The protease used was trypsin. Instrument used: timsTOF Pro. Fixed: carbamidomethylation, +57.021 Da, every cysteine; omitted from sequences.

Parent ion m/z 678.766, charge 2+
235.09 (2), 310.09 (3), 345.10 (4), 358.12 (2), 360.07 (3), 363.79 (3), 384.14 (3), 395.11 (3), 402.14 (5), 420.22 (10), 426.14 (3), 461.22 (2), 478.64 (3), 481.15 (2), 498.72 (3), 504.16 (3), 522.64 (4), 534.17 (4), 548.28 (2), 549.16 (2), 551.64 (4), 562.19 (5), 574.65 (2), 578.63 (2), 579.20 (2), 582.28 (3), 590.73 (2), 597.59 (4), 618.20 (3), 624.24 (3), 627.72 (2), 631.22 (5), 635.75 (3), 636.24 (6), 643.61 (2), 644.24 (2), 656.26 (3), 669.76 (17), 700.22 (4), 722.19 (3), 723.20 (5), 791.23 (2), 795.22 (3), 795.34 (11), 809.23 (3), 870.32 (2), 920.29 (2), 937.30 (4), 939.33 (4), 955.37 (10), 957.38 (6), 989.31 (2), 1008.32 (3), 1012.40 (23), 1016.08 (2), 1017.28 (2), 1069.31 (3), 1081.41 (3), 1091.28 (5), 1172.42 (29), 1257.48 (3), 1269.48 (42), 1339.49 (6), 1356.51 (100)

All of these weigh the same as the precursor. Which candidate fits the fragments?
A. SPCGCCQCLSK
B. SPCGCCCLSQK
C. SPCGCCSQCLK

Answer: C, SPCGCCSQCLK. Matched b and y ions by option: 7 for A, 7 for B and 11 for C.

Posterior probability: 99%
Annotation: 384.14 [b4-18], 402.14 [b4], 420.22 [y3], 548.28 [y4], 669.76 [precursor-18^2], 722.19 [b6], 791.23 [b7-18], 795.34 [y6], 809.23 [b7], 937.30 [b8], 955.37 [y7], 1012.40 [y8], 1172.42 [y9], 1269.48 [y10], 1356.51 [precursor]